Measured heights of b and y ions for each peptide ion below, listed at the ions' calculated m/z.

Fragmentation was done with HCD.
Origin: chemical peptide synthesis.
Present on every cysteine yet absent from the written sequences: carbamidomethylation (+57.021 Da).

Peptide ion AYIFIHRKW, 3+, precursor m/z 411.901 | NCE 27
205.097 87 y(1)+
235.108 18 b(2)+
313.680 13 y(4)++
333.192 28 y(2)+
443.756 45 y(6)++
500.298 100 y(7)++
581.830 31 y(8)++
626.352 47 y(4)+
739.436 32 y(5)+

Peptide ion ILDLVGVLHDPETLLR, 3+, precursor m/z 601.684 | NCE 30
175.119 6 y(1)+
227.175 30 b(2)+
342.202 28 b(3)+
455.286 4 b(4)+
490.762 14 y(8)++
547.304 9 y(9)++
596.838 4 y(10)++
625.349 44 y(11)++
674.883 29 y(12)++
728.430 35 y(6)+
731.425 20 y(13)++
788.938 100 y(14)++
843.457 19 y(7)+
845.480 40 y(15)++
980.516 22 y(8)+
1093.600 9 y(9)+
1249.690 7 y(11)+

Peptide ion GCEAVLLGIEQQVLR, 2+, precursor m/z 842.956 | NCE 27
175.119 10 y(1)+
218.059 12 b(2)+
288.203 6 y(2)+
347.102 7 b(3)+
387.271 5 y(3)+
418.139 19 b(4)+
515.330 4 y(4)+
517.208 19 b(5)+
584.856 2 y(10)++
630.292 23 b(6)+
643.389 7 y(5)+
743.376 18 b(7)+
772.431 21 y(6)+
800.397 8 b(8)+
814.445 2 y(14)++
885.515 17 y(7)+
913.481 9 b(9)+
942.537 100 y(8)+
1055.621 41 y(9)+
1168.705 41 y(10)+
1267.773 11 y(11)+
1338.810 5 y(12)+

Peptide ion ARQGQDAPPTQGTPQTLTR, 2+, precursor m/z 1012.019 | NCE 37
175.119 13 y(1)+
228.146 8 b(2)+
541.284 5 b(5)+
600.323 4 y(11)++
648.849 13 y(12)++
656.311 100 b(6)+
715.410 14 y(6)+
727.348 19 b(7)+
824.401 4 b(8)+
873.479 5 y(8)+
1199.638 15 y(11)+
1296.691 40 y(12)+
1308.629 9 b(13)+
1367.728 46 y(13)+